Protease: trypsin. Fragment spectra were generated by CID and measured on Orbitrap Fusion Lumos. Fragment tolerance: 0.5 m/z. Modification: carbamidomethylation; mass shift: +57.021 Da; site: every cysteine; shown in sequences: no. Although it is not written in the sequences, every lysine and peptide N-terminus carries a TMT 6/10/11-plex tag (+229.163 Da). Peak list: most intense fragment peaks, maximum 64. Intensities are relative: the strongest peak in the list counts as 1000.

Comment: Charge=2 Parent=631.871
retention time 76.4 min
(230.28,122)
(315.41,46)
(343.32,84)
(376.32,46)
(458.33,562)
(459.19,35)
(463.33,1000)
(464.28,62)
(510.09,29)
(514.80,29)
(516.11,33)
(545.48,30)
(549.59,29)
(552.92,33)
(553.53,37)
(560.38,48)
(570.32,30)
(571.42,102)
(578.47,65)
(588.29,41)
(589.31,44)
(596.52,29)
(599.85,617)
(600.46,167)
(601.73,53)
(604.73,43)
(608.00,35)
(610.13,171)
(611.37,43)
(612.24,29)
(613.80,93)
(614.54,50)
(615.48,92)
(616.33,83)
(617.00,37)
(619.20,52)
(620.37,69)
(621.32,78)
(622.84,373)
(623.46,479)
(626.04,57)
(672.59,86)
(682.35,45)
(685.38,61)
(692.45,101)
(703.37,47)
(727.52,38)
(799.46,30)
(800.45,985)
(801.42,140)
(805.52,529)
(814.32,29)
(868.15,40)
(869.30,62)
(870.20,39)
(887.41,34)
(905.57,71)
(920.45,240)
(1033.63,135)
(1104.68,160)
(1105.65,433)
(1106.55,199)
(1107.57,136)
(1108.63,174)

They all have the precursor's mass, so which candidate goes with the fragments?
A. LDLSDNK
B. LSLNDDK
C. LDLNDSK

Result: C, LDLNDSK. Matched b and y ions stand at 8 for A, 4 for B and 12 for C.

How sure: 0.99
Fragment matches: y1 +K 376.32 | y2 +S 463.33 | y3 +D 578.47 | y4 +N 692.45 | y5 +L 805.52 | y6 +D 920.45 | b1 +L 343.32 | b2 +D 458.33 | b3 +L 571.42 | b4 +N 685.38 | b5 +D 800.45 | b6 +S 887.41 | y3-H2O 560.38 | b3-H2O 553.53 | a1 315.41 | prec-H2O^2+ 622.84 | b2 isotope 459.19 | y2 isotope 464.28 | b5 isotope 801.42